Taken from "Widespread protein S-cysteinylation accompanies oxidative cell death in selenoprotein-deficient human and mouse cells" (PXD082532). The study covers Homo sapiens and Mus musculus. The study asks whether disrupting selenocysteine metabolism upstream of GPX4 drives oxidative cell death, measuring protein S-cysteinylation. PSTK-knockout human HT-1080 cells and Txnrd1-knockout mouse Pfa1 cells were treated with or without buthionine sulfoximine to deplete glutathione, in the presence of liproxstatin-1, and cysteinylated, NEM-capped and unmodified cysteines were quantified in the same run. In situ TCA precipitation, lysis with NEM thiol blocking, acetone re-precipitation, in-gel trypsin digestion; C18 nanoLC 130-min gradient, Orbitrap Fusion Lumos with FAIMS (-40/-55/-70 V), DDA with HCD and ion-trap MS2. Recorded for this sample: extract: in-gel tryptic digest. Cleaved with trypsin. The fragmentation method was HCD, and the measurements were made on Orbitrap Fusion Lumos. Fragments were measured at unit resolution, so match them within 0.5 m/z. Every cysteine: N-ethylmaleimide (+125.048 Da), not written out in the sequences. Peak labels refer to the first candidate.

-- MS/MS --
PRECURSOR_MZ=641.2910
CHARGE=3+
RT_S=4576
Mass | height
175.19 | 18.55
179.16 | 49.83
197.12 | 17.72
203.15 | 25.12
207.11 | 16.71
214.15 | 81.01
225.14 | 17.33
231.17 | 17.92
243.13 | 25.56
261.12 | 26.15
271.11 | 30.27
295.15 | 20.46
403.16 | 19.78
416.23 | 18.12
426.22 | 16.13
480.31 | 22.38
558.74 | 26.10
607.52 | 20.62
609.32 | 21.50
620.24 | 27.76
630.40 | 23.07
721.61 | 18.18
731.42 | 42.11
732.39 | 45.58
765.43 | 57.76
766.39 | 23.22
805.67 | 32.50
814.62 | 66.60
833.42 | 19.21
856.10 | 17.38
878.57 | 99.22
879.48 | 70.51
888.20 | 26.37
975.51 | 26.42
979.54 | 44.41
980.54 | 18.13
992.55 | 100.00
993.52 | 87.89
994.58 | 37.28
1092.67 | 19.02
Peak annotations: 175.19 = y1 +R; 480.31 = y4 +FGT; 609.32 = y5 +E; 765.43 = y7 +GV; 878.57 = y8 +I; 979.54 = y9 +T; 558.74 = y10++ +H; 607.52 = y11++ +P; 721.61 = y12++ +C; 814.62 = y14++ +AD; 888.20 = y15++ +M(ox); 295.15 = b2 +FM(ox); 766.39 = y7 iso1; 879.48 = y8 iso1; 980.54 = y9 iso1
Peptide: FM(ox)ADCPHTIGVEFGTR
Estimated confidence: secure, 99%
Modified residues: oxidation on M2
Chemical formula: C84H124N22O26S2
Intensity explained: 40%
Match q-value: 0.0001